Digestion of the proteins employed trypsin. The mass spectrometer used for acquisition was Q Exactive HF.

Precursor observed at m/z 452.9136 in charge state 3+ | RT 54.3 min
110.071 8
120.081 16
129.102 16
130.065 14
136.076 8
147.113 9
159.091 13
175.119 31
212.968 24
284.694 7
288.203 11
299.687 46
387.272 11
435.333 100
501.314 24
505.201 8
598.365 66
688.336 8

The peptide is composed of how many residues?
The peptide has 12 residues.

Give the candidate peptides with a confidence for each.
1. ISTEWAAPNVLR (high, 99%)

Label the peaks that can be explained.
598.365 is y5, 299.687 is y5++, 175.119 is y1, 501.314 is y4, 159.091 is immonium W, 387.272 is y3, 288.203 is y2, 688.336 is b6